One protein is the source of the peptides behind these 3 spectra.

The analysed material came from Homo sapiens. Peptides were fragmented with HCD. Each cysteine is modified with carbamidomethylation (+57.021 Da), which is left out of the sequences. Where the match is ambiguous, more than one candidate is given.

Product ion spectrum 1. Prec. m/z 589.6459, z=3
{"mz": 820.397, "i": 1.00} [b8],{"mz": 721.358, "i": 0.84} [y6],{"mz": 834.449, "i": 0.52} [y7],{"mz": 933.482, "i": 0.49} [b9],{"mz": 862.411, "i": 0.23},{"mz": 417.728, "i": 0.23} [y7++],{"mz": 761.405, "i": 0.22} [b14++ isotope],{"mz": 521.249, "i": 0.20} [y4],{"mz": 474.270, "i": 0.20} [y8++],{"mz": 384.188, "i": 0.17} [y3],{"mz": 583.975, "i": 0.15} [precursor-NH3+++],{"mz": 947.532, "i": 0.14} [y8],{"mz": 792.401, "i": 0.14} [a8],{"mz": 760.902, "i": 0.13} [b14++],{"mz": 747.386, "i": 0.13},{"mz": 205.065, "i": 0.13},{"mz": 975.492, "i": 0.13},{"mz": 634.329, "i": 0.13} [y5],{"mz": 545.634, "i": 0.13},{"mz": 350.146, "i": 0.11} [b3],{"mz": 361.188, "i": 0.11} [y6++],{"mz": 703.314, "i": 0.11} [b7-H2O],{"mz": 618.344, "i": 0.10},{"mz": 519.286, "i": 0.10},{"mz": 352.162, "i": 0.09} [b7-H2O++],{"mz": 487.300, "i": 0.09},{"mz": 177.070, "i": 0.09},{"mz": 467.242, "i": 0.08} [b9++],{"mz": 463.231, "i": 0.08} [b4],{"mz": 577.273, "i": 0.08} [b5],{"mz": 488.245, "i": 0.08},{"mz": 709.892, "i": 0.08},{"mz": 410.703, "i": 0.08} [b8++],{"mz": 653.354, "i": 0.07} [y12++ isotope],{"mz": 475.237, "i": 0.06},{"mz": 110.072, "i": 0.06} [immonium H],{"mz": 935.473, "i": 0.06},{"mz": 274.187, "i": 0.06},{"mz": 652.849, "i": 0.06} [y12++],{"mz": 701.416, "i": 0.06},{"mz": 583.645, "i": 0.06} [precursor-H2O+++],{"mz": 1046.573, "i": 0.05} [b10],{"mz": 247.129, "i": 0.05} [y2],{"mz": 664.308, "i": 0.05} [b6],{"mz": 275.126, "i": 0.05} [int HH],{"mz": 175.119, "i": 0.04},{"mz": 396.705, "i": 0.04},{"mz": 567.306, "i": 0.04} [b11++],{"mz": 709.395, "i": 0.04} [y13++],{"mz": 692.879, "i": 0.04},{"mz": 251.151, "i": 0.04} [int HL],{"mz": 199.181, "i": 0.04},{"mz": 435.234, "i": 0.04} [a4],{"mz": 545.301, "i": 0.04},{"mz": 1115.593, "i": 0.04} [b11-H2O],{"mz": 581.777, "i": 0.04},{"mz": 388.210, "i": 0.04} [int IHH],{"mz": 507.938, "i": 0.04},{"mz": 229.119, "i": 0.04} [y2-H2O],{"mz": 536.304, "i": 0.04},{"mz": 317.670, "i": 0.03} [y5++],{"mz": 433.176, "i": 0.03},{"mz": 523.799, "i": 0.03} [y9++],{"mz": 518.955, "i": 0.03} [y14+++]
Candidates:
#1 [Gln->pyro-Glu]-QTHLNSGVILSIHHLD (confidence 99%)

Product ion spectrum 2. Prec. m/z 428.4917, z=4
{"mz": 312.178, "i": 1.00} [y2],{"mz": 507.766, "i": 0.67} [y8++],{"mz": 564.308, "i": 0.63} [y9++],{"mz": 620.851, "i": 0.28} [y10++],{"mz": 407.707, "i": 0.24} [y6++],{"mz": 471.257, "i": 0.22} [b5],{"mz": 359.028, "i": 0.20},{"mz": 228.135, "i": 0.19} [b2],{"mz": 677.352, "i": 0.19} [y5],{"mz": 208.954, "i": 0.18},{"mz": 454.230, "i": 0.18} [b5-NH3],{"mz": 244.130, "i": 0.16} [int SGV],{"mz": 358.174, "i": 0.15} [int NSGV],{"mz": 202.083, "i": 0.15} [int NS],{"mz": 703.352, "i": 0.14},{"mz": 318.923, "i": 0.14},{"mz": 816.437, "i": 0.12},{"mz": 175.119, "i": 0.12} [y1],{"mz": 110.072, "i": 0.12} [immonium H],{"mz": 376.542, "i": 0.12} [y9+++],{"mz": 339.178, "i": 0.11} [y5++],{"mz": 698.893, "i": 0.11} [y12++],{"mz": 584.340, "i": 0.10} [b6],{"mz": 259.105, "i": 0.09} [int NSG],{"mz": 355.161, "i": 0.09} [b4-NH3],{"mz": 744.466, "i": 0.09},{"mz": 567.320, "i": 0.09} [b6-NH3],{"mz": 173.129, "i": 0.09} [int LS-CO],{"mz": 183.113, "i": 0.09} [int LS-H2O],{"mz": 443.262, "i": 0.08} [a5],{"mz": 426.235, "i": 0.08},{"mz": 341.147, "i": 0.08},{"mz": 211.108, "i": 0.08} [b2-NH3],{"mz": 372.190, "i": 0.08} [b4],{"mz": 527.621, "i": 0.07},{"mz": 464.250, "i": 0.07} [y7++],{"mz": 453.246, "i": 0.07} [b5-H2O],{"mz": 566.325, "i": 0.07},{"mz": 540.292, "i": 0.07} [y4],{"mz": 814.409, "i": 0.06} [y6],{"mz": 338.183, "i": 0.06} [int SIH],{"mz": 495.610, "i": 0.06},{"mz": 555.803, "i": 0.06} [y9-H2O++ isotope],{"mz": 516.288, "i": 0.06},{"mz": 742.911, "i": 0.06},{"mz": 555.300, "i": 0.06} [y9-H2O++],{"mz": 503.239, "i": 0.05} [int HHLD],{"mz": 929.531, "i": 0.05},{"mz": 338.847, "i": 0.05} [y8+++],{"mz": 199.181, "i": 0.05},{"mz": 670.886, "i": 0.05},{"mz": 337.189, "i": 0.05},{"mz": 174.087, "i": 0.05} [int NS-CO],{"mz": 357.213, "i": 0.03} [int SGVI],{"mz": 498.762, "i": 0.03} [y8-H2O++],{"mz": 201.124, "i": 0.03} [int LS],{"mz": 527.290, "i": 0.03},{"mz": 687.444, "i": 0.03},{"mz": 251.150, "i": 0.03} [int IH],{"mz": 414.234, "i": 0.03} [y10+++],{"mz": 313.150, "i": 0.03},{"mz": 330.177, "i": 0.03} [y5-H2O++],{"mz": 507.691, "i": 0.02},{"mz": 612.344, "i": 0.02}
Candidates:
#1 LNSGVILSIHHLDHR (confidence 99%)

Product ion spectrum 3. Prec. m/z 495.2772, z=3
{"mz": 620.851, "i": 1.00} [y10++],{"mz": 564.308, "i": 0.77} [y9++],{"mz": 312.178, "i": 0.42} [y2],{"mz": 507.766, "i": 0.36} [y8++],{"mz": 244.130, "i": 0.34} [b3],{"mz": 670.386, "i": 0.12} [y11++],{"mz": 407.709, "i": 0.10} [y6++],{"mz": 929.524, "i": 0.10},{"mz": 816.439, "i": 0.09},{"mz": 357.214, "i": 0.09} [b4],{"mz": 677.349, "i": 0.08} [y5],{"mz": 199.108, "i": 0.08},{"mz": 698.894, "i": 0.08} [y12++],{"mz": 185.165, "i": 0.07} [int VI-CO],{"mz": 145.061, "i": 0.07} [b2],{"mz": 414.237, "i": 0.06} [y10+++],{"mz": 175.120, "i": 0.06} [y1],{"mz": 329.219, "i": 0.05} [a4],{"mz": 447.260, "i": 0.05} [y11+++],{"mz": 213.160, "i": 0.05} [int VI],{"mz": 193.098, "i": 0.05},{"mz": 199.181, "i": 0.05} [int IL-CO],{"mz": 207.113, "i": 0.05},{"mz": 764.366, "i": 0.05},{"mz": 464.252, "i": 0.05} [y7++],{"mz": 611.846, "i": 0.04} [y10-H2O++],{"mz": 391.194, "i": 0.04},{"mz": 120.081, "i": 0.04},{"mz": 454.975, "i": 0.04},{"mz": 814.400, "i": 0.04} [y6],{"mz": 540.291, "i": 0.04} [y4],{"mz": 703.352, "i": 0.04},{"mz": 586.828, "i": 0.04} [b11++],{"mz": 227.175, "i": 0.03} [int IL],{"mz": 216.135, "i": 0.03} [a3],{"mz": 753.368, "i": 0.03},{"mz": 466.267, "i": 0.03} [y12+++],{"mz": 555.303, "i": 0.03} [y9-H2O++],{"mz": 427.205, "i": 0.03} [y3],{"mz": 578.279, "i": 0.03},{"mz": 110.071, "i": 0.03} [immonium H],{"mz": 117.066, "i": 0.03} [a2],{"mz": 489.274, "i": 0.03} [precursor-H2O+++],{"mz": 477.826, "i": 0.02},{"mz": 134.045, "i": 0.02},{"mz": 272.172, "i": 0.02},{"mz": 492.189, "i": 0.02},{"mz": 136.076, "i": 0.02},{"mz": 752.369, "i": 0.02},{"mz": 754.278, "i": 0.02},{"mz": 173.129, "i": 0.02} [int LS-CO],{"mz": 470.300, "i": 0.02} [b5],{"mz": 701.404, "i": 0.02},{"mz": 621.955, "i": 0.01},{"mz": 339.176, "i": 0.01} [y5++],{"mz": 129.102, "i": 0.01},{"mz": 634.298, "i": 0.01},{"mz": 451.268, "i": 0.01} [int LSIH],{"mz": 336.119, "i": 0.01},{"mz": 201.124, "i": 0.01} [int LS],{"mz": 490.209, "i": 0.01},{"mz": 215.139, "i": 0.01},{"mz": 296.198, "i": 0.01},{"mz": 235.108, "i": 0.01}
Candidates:
#1 SGVILSIHHLDHR (confidence 99%)

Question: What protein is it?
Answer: Protein kinase C-binding protein NELL2 (NELL2, Q99435).

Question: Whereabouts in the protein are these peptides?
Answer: QTHLNSGVILSIHHLD (95-110), LNSGVILSIHHLDHR (98-112), SGVILSIHHLDHR (100-112).

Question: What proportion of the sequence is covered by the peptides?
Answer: They cover 18 of 816 residues (2%).